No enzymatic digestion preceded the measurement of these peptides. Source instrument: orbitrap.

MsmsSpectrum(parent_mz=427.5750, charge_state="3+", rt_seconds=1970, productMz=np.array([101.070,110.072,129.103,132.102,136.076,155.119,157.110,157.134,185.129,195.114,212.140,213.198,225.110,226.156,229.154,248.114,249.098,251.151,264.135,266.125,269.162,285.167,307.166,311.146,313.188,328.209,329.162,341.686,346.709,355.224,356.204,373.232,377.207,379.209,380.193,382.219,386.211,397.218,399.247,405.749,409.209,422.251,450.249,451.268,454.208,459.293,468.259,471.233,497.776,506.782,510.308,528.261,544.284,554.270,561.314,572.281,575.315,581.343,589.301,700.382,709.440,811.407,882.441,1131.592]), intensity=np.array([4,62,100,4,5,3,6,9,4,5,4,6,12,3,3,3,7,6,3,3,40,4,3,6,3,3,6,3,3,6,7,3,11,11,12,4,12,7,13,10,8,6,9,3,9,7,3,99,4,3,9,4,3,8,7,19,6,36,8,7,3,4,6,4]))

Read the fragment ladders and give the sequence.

At charge 3+, a precursor m/z of 427.5750 gives a neutral mass of 1279.703 Da.

y ions: C-terminus first, starting mass water plus a proton (19.018):
y1 132.102: +113.084 = L/I
y2 269.162: +137.060 = H
y3 397.218: +128.056 = Q
y4 510.308: +113.090 = L/I
y5 581.343: +71.035 = A
y6 709.440: +128.097 = K
Difference between MH+ and the last y ion: 571.27 = a stretch that the mass alone does not identify

The b ions, taken from the N-terminus, build up from a proton (1.007):
b2 285.167: +284.160 = a mass that would fit Q + R
b3 356.204: +71.037 = A
b4 471.233: +115.029 = D
b5 572.281: +101.048 = T
b6 700.382: +128.101 = K

The steps fix [gap 284.160]ADTKALQHL, where a mass stands for residues that they leave open. L stands for leucine or isoleucine, which have the same mass.

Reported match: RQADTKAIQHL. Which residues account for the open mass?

- RQ: calculated 284.160, observed 284.160
Peptide mass: 1279.700 Da (calculated).

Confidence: almost certain, 99%
Peaks accounted for:
101.070,immonium Q
110.072,immonium H
132.102,y1
157.134,internal AI-CO
185.129,internal AI
251.151,y2-H2O
266.125,internal QH
269.162,y2
285.167,b2
313.188,internal AIQ
328.209,a3
341.686,b6-H2O^2
346.709,y6-NH3^2
355.224,y6^2
356.204,b3
377.207,b7-H2O^2
379.209,y3-H2O
380.193,y3-NH3
386.211,b7^2
397.218,y3
405.749,y7^2
450.249,internal AIQH
454.208,b4-NH3
471.233,b4
497.776,b9-H2O^2
506.782,b9^2
510.308,y4
544.284,a5
554.270,b5-H2O
572.281,b5
575.315,b10^2
581.343,y5
700.382,b6
709.440,y6
1131.592,b10-H2O